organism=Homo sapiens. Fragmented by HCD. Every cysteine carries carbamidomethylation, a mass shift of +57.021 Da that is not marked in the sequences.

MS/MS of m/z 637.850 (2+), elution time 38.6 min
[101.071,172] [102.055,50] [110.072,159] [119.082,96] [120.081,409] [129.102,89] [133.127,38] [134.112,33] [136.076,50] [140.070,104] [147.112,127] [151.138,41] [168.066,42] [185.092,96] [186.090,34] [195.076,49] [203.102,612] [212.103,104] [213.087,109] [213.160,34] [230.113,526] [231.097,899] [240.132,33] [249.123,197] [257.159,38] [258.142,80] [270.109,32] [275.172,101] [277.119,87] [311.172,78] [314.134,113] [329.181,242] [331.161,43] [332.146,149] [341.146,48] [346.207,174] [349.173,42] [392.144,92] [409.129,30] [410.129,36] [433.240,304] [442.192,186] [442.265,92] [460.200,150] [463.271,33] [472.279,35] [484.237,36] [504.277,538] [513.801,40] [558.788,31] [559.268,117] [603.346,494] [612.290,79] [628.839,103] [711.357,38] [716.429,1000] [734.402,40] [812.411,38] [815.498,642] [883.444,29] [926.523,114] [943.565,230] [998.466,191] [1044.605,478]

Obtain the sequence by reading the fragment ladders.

Precursor m/z 637.850, charge 2+, neutral mass 1273.685 Da.

y series, reading in from the C-terminus, initial value water plus a proton (19.018):
y1 147.112: +128.094 = K
y2 275.172: +128.060 = Q
y3 346.207: +71.035 = A
y4 433.240: +87.033 = S
y5 504.277: +71.037 = A
y6 603.346: +99.069 = V
y7 716.429: +113.083 = L/I
y8 815.498: +99.069 = V
y9 943.565: +128.067 = Q
y10 1044.605: +101.040 = T
Difference between MH+ and the last y ion: 230.09 = a gap, perhaps E + T

With a proton (1.007) as the starting point, the b ladder from the N-terminus reads:
b2 231.097: +230.090 = a gap, perhaps E + T, or M + V
b3 332.146: +101.049 = T
b4 460.200: +128.054 = Q
b5 559.268: +99.068 = V

What the steps support is [230.090]TQVLVASAQK; they leave the rest open. L is written for L/I.

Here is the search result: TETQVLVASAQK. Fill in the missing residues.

230.090: TE, 230.090 by calculation
Total: 1273.688 Da calculated, 1273.685 Da from the precursor.

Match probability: 99%
Peak annotations: {"101.071": "Q immonium", "102.055": "E immonium", "129.102": "y1-H2O", "147.112": "y1", "203.102": "a2", "212.103": "internal TQ-H2O", "213.087": "b2-H2O", "213.160": "internal VL", "230.113": "internal TQ", "231.097": "b2", "257.159": "y2-H2O", "258.142": "y2-NH3", "275.172": "y2", "314.134": "b3-H2O", "329.181": "y3-NH3", "332.146": "b3", "346.207": "y3", "433.240": "y4", "442.192": "b4-H2O", "442.265": "internal TQVL", "460.200": "b4", "463.271": "y9-H2O 2+", "472.279": "y9 2+", "504.277": "y5", "513.801": "y10-H2O 2+", "559.268": "b5", "603.346": "y6", "628.839": "prec-H2O 2+", "716.429": "y7", "815.498": "y8", "926.523": "y9-NH3", "943.565": "y9", "1044.605": "y10"}